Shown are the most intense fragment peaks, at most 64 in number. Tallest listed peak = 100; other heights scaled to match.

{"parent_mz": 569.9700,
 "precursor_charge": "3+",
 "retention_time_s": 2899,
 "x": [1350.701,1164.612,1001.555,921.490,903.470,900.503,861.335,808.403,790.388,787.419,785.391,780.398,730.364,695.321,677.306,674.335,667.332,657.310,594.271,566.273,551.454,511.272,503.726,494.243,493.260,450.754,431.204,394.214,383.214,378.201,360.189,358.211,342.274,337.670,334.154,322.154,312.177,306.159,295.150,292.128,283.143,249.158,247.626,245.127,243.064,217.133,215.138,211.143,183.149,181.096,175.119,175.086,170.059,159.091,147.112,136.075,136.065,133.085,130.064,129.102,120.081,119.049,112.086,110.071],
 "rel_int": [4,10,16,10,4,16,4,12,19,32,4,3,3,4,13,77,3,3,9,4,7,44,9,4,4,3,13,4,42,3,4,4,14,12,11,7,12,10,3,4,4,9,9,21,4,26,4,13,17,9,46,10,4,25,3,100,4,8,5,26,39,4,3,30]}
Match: LPFWYTLLYQAHR
Confidence: 0.99
Chemical formula: C85H118N20O18
Calculated monoisotopic mass: 1706.8933 Da
Cleavages seen: 11 of 12
Species: Homo sapiens
Peaks accounted for: {"110.071": "immonium H", "112.086": "immonium R-NH3", "120.081": "immonium F", "136.075": "immonium Y", "159.091": "immonium W", "175.119": "y1+", "183.149": "a2+", "211.143": "b2+", "215.138": "internal TL", "217.133": "internal PF-CO", "245.127": "internal PF", "247.626": "y4-NH3++", "292.128": "internal YQ", "295.150": "y2-NH3+", "306.159": "internal FW-CO", "312.177": "y2+", "334.154": "internal FW", "337.670": "y5++", "358.211": "b3+", "360.189": "internal YTL-H2O", "378.201": "internal YTL", "383.214": "y3+", "394.214": "y6++", "431.204": "internal PFW", "450.754": "y7++", "493.260": "y4-H2O+", "494.243": "y4-NH3+", "511.272": "y4+", "594.271": "internal PFWY", "657.310": "y5-NH3+", "667.332": "y10-NH3++", "674.335": "y5+", "695.321": "internal PFWYT", "787.419": "y6+", "790.388": "b6-H2O+", "808.403": "b6+", "900.503": "y7+", "903.470": "b7-H2O+", "921.490": "b7+", "1001.555": "y8+", "1164.612": "y9+", "1350.701": "y10+"}

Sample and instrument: The analysed material came from Homo sapiens. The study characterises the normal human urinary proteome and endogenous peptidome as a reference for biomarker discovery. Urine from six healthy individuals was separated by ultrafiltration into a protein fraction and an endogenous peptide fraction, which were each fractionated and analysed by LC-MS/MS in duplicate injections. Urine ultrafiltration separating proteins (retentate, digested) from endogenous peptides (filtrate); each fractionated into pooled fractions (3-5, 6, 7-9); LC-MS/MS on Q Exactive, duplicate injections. The sample: material: urine; clinical group: healthy; extract: protein fraction (ultrafiltration retentate, digested); fraction: fraction 7-9; method: LC-MS/MS, Q Exactive. Frag. method: HCD.